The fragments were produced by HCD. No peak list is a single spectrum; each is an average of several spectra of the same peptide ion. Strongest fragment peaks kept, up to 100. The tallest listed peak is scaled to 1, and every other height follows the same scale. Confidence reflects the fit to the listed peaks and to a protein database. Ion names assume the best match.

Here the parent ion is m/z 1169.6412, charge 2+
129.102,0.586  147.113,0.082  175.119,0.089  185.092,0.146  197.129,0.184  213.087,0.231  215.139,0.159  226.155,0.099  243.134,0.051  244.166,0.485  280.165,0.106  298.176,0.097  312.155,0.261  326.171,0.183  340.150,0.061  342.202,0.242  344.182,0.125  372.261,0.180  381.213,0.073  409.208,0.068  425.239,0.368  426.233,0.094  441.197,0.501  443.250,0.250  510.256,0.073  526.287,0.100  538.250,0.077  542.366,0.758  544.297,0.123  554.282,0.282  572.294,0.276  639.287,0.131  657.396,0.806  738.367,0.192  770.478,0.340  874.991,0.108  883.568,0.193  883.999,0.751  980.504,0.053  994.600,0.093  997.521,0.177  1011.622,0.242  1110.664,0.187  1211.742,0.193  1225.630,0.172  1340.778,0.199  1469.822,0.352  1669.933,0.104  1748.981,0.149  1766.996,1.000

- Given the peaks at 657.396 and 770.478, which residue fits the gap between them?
  Subtraction gives 113.082, which matches the residue mass of leucine or isoleucine (L/I) (113.084).

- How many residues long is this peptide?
  Peptide length = 21 residues.

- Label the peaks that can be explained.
  129.102 (y1-H2O), 147.113 (y1), 185.092 (int(PS)), 197.129 (int(IT-H2O)), 215.139 (int(IT)), 226.155 (y2-H2O), 243.134 (int(IE)), 244.166 (y2), 280.165 (int(PSI-H2O)), 298.176 (int(PSI)), 326.171 (int(ITE-H2O)), 342.202 (b3), 344.182 (int(ITE)), 372.261 (y3), 425.239 (b4-H2O), 443.250 (b4), 542.366 (y5), 544.297 (a5), 554.282 (b5-H2O), 572.294 (b5), 657.396 (y6), 738.367 (b7-H2O), 770.478 (y7), 874.991 (y16-H2O++), 883.568 (y8), 883.999 (y16++), 994.600 (y9-NH3), 1011.622 (y9), 1211.742 (y11), 1340.778 (y12), 1469.822 (y13), 1669.933 (y15), 1748.981 (y16-H2O), 1766.996 (y16)

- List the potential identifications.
  IDITEPSIEETVQIIN[Deamidated]GLKPK
Probability correct: 0.99

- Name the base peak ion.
  It is y16 at m/z 1766.996: the last 16 residues (PSIEETVQIINGLKPK), charge 1+.